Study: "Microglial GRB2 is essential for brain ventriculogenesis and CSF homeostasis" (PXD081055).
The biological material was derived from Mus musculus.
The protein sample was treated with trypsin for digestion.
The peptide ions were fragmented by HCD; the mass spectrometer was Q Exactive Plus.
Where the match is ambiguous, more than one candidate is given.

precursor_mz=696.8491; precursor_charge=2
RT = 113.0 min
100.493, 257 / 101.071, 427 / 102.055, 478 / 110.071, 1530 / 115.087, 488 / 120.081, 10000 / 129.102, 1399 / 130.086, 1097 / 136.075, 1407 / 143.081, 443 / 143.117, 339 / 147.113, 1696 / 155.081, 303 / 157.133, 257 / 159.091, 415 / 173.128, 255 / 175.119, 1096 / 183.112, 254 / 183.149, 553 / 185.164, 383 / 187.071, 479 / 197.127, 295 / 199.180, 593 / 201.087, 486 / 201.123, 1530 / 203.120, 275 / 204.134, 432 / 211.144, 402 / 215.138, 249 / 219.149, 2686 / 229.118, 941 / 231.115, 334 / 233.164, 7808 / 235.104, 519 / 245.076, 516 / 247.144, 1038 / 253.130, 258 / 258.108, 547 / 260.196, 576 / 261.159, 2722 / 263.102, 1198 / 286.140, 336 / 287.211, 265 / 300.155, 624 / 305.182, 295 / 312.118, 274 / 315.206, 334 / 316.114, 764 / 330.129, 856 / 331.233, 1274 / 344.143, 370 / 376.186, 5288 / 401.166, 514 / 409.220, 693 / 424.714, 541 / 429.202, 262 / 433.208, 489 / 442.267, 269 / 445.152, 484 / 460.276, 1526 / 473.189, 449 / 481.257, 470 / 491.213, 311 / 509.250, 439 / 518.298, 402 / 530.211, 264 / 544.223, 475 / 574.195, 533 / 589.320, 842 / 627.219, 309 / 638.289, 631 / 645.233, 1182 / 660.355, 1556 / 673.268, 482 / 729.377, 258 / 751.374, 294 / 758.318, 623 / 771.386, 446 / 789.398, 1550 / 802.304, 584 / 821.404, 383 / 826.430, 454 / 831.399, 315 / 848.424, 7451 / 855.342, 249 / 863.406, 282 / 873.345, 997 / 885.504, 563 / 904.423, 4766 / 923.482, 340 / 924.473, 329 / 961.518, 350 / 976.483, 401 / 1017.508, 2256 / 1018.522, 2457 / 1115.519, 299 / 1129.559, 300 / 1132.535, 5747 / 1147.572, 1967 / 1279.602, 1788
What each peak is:
E immonium	102.06
F immonium	120.08
y1-H2O	129.10
y1-NH3	130.09
y1	147.11
int. EA	201.09
int. DI-CO	201.12
int. DI	229.12
a2	233.16
int. DE	245.08
y2	260.20
b2	261.16
int. FD	263.10
int. EAE-H2O	312.12
int. DEA	316.11
int. EAE	330.13
y3	331.23
int. DID	344.14
b3	376.19
int. AEEA	401.17
y4-H2O	442.27
int. DEAE	445.15
y4	460.28
int. DIDE	473.19
int. FDID	491.21
y5	589.32
y6	660.36
y7-H2O	771.39
y7	789.40
y8	904.42
y9	1017.51
y10	1132.54
y11	1279.60
Sequences that fit:
1. IFDIDEAEEAIK (confidence 0.99)
Mods: none | Chemical formula: C62H97N13O23 | Theoretical neutral mass: 1391.6820 Da | Intensity explained: 58% | Backbone bonds with an ion: 11 of 11 | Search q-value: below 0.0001 | Taxon: Mus musculus | Observed mass: 1391.684 Da | Stretches of unproven order: none